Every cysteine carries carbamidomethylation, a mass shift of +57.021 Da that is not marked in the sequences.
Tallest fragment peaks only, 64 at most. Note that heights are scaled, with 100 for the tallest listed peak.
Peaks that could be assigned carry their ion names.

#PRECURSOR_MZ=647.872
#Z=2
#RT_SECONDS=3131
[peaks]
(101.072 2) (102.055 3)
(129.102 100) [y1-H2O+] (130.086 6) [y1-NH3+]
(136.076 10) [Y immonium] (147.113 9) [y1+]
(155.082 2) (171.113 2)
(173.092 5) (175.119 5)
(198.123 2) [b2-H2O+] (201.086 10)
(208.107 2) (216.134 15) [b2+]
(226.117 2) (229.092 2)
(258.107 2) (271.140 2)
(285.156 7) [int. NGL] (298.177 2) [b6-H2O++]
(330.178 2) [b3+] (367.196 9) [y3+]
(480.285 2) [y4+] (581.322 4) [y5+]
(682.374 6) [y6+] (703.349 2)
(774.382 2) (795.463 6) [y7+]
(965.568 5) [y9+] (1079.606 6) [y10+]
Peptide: SKNGLLTTLGYK
Assignment confidence: near certain
Elemental formula: C58H99N15O18
From protein: Glycerol kinase (glpK, A0A147EXN0)
Measured neutral mass: 1293.729 Da
Order not shown by the fragments: S1-K2, G4-L5, G10-Y11

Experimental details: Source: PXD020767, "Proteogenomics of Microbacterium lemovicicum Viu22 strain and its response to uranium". This one is from Microbacterium sp. LEw-1055. Sample conditions: strain: Viu22. The enzyme used for digestion was trypsin. Spectra were acquired on Q Exactive HF.